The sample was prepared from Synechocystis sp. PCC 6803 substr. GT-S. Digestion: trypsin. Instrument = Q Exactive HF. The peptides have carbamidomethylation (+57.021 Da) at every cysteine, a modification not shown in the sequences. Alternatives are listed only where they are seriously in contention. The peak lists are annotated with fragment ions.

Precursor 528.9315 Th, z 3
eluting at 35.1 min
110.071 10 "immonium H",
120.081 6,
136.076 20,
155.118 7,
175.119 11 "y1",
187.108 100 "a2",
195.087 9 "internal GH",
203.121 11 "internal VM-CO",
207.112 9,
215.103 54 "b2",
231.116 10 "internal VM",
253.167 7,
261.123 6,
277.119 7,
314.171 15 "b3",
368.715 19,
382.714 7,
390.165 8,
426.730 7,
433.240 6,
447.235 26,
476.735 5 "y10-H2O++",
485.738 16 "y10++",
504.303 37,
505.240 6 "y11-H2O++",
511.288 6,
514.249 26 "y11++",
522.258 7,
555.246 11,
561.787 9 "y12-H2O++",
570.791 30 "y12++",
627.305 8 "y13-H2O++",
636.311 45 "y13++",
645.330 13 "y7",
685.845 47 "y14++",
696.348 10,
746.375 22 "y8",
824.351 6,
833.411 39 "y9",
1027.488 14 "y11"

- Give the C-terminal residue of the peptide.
  Residue: arginine (R).

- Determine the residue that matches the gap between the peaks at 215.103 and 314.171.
  That is a gap of 99.068, so it matches valine (V) (residue mass 99.068).

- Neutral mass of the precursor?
  1583.773 Da, calculated as (m/z − 1.00728) × 3.

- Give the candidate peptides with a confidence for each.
  DVVMIGHSTGGGEVAR
Confidence: high, 99%

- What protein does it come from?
  Non-heme chloroperoxidase (sll5080, Q6ZEQ0), residues 88 to 103.

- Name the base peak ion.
  m/z 187.108 is assigned as a2, that is, the first 2 residues (DV), charge 1+, minus CO.

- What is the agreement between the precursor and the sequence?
  With a calculated m/z of 528.9315, the error comes to +0.1 ppm.

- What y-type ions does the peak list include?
  y1, y7, y8, y9, y10, y11, y12, y13 and y14.